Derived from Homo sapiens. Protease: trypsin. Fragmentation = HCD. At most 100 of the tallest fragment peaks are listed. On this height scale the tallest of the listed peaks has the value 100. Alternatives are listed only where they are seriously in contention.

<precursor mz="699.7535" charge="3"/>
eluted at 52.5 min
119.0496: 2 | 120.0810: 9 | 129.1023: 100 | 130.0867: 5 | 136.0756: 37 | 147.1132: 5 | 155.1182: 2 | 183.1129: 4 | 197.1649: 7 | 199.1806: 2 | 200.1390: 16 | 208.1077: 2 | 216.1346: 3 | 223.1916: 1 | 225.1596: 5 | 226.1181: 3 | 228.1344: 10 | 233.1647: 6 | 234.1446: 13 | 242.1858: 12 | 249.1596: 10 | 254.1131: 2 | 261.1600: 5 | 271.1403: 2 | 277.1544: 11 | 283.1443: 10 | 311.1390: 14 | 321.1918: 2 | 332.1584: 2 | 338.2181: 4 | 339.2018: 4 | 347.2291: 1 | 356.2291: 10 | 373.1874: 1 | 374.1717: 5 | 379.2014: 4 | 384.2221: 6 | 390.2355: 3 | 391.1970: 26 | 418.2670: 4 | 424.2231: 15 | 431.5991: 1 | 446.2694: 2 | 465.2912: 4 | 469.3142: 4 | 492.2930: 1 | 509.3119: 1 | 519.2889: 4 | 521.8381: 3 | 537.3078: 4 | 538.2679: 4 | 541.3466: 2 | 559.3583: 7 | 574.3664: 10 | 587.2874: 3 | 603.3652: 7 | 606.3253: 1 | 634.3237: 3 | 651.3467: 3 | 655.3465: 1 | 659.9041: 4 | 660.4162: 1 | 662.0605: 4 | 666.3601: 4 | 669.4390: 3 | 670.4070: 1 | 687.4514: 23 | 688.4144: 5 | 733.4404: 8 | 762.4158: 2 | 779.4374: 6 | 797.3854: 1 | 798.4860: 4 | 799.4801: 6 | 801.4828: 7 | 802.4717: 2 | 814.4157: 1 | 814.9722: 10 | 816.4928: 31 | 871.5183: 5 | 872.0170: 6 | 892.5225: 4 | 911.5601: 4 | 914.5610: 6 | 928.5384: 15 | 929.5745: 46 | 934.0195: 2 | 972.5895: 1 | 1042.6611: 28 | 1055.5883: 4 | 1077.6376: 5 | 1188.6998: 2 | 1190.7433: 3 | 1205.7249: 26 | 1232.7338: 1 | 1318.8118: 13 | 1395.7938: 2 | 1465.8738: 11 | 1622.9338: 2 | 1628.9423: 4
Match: LKNLYFLYLIELRALSK
Certainty: firm
Modified residues: none
Matched intensity: 84%
Bonds covered: 16 of 16
Neutral mass: 2096.239 Da
Residues the ladder does not order: none
Labelled peaks:
- immonium F, 120.0810
- y1-H2O, 129.1023
- y1-NH3, 130.0867
- immonium Y, 136.0756
- y1, 147.1132
- int(NL-CO), 200.1390
- y2-H2O, 216.1346
- b2-NH3, 225.1596
- int(NL), 228.1344
- int(FL-CO), 233.1647
- y2, 234.1446
- b2, 242.1858
- int(LY-CO), 249.1596
- int(FL), 261.1600
- int(LY), 277.1544
- int(YF-CO), 283.1443
- int(YF), 311.1390
- b3-H2O, 338.2181
- b3-NH3, 339.2018
- y3, 347.2291
- b3, 356.2291
- int(LYL), 390.2355
- int(NLY), 391.1970
- y4, 418.2670
- int(LYF), 424.2231
- y8++, 465.2912
- b4, 469.3142
- b8-H2O++, 519.2889
- y9++, 521.8381
- int(LYFL), 537.3078
- int(NLYF), 538.2679
- y5, 574.3664
- int(YFLY), 587.2874
- y10++, 603.3652
- y11++, 659.9041
- y16+++, 662.0605
- y6-H2O, 669.4390
- y6, 687.4514
- y12++, 733.4404
- b6-NH3, 762.4158
- b6, 779.4374
- y7-H2O, 798.4860
- y13++, 814.9722
- y7, 816.4928
- y14++, 871.5183
- y14++ M+1, 872.0170
- b7, 892.5225
- y8-H2O, 911.5601
- y15++, 928.5384
- y8, 929.5745
- y9, 1042.6611
- b8, 1055.5883
- y10-NH3, 1188.6998
- y10, 1205.7249
- y11, 1318.8118
- y12, 1465.8738
- y13, 1628.9423